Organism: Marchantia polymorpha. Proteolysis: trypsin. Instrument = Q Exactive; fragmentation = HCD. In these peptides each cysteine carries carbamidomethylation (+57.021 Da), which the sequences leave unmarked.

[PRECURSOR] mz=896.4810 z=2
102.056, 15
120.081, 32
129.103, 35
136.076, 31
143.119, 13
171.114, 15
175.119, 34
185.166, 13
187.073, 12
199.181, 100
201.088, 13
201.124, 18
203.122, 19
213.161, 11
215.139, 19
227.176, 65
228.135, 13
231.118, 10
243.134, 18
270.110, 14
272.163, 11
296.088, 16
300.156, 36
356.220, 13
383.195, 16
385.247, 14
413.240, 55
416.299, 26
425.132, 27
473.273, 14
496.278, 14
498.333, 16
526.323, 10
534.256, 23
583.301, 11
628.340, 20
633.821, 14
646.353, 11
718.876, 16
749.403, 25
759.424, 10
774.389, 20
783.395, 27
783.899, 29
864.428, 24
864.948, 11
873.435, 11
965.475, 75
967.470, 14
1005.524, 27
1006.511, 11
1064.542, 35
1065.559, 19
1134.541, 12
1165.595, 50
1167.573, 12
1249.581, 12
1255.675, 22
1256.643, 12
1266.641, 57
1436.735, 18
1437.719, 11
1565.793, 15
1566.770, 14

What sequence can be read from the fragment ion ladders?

The neutral mass of the precursor (m/z 896.4810, 2+) is 1790.947 Da.

y series, read from the C-terminus, beginning at water plus a proton (19.018):
y1 175.119: +156.101 = R
y3 416.299: +241.180 = a mass that would fit K + L/I
y 749.403: +333.104 = a mass that would fit M(+15.99) + W
y 864.428: +115.025 = D
y 965.475: +101.047 = T
y 1064.542: +99.067 = V
y 1165.595: +101.053 = T
y 1266.641: +101.046 = T
y 1436.735: +170.094 = a mass that would fit A + V, or G + L/I
y 1565.793: +129.058 = E
Intact peptide (MH+) less the final y ion: 226.16 = a mass that would fit L/I + L/I

b ions, from the N-terminus, starting at a proton (1.007):
b2 227.176: +226.169 = a mass that would fit L/I + L/I
b3 356.220: +129.044 = E
b4 413.240: +57.020 = G
b5 526.323: +113.083 = L/I

Together the steps give {226.169}EGLTTVTD{333.104}{241.180}R, with each open stretch written as its mass. Leu and Ile weigh the same, so both are written L.

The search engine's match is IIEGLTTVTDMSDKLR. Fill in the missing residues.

The gap of 226.169 is II, calculated 226.168.
The gap of 333.104 is MSD, calculated 333.099.
The gap of 241.180 is KL, calculated 241.179.
Its calculated mass is 1790.945 Da, and the precursor gives 1790.947.

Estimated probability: 99%
Peak annotations:
- 199.181: a2
- 965.475: y8
- 227.176: b2
- 1266.641: y11
- 413.240: b4
- 1165.595: y10
- 300.156: int(IEG)
- 1064.542: y9
- 175.119: y1
- 783.899: y14(2+) 13C
- 783.395: y14(2+)
- 416.299: y3
- 749.403: y6
- 864.428: y7
- 774.389: y14-H2O(2+)
- 215.139: int(LT)
- 243.134: int(IE)
- 201.124: int(TV)
- 1436.735: y13
- 498.333: a5
- 718.876: y13(2+)
- 1565.793: y14
- 171.114: int(GL)
- 102.056: Imm-E
- 633.821: y11(2+)
- 385.247: a4
- 356.220: b3
- 143.119: int(GL-CO)
- 187.073: int(EG)
- 583.301: y10(2+)
- 272.163: int(GLT)
- 526.323: b5